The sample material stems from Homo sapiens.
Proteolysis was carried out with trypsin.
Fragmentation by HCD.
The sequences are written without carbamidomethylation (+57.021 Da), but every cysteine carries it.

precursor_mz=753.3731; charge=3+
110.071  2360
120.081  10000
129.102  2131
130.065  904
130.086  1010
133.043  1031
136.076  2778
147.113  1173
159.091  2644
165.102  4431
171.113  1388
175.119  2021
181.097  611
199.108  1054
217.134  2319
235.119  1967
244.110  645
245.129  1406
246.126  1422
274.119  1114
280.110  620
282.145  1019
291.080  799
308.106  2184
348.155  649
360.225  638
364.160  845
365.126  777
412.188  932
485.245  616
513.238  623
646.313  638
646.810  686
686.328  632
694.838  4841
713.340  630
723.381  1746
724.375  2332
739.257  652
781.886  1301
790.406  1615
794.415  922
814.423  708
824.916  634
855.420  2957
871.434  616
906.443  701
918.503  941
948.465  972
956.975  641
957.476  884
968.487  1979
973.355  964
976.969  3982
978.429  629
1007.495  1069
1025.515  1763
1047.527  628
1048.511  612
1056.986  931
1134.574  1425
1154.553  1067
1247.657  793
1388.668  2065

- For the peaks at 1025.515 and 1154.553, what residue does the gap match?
  Between the peaks lies a gap of 129.038, matching glutamate (E), for which the residue mass is 129.043.

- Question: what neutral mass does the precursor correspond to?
  The value is 2257.097 Da, the product of (m/z − 1.00728) and 3.

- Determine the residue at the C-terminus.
  K, that is, lysine.

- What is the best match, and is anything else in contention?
  FPTTYFIPHEGPGPGHYNVK [0.99]

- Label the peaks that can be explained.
  m/z 147.113: y1
m/z 360.225: y3
m/z 814.423: y7
m/z 871.434: y8
m/z 968.487: y9
m/z 1025.515: y10
m/z 1154.553: y11
m/z 646.313: y12^2
m/z 1388.668: y13
m/z 694.838: y13^2
m/z 824.916: y15^2
m/z 906.443: y16^2
m/z 956.975: y17^2
m/z 1007.495: y18^2
m/z 245.129: b2
m/z 129.102: y1-H2O
m/z 130.086: y1-NH3
m/z 686.328: y13-NH3^2
m/z 948.465: y17-NH3^2
m/z 217.134: a2
m/z 171.113: int(PT-CO)
m/z 181.097: int(PT-H2O)
m/z 199.108: int(PT)
m/z 235.119: int(PH)
m/z 364.160: int(PHE)
m/z 412.188: int(TYF)
m/z 110.071: imm H
m/z 120.081: imm F
m/z 136.076: imm Y
m/z 646.810: y12^2 isotope
m/z 957.476: y17^2 isotope